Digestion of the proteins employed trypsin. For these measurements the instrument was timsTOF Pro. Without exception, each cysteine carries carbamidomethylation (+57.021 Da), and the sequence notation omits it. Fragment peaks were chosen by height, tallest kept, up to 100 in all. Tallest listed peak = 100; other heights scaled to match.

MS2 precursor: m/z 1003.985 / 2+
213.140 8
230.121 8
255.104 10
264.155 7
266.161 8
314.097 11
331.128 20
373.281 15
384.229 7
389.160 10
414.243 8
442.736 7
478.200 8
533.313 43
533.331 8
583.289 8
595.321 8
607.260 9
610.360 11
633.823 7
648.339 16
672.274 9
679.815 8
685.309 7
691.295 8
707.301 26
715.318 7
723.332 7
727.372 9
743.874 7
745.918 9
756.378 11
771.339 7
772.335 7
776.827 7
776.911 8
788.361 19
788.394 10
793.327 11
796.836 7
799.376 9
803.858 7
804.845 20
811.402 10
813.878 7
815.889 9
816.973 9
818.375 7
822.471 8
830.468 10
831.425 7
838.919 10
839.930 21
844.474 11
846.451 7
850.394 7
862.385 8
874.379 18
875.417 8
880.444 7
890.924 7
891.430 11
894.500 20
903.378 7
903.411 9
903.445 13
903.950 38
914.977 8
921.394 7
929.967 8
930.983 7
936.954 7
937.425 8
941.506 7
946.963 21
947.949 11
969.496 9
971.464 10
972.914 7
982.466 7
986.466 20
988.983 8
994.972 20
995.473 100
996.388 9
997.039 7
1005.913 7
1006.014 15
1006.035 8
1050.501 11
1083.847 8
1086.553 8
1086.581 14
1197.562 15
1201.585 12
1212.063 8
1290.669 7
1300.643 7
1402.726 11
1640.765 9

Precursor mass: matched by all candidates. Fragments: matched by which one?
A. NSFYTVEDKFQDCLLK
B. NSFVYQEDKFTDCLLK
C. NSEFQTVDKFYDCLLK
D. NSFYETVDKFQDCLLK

Which one? C, NSEFQTVDKFYDCLLK.

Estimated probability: 0.99
Peak identities: y3 at 373.281; y4 at 533.313; y5 at 648.339; y6 at 811.402; y8 at 1086.553; y9 at 1201.585; y10 at 1300.643; y13++ at 838.919; y14++ at 903.445; y15++ at 946.963; b3 at 331.128; b4 at 478.200; b6 at 707.301; b8 at 921.394; b14++ at 874.379; y12-H2O++ at 756.378; b3-NH3 at 314.097; b7-H2O at 788.361; b8-H2O at 903.378; p-H2O++ at 994.972; p-NH3++ at 995.473